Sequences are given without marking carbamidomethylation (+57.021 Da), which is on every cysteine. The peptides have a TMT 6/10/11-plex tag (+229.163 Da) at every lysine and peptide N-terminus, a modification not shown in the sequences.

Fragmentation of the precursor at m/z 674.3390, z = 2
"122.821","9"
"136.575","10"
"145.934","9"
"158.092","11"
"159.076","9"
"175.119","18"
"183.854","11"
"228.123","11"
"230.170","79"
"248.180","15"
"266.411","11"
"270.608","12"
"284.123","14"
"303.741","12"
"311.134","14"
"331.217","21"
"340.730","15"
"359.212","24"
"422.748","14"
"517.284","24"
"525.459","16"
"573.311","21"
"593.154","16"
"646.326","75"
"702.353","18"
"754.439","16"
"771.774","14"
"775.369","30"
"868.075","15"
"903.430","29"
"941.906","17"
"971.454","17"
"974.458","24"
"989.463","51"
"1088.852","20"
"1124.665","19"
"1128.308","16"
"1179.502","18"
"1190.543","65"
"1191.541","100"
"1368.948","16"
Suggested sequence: Q(deam)SAEEQAQAR
Assignment confidence: confident, 99%
Other possibilities: none close
Modifications: deamidation on Q1; Formula: C51[13C]4H91N16[15N]O22; Matched intensity: 46%; Cleavages seen: 7 of 9; Taxon: Homo sapiens; Precursor neutral mass: 1346.663 Da
Peak labels: tag ion at 230.170 | b4 at 646.326 | y9 at 989.463 | b5 at 775.369 | b6 at 903.430 | b7 at 974.458 | b1 at 359.212 | b3 at 517.284 | y5 at 573.311 | a1 at 331.217 | y6 at 702.353 | y1 at 175.119 | y9-H2O at 971.454 | y1-NH3 at 158.092

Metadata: Sample origin: Homo sapiens. Sample details: material: lung tissue; clinical group: never-smoker lung adenocarcinoma without EGFR or ALK alteration; extract: tryptic peptides, high-pH reversed-phase fraction, global proteome; fraction: 14. Enzyme: trypsin. Setup: Q Exactive, HCD.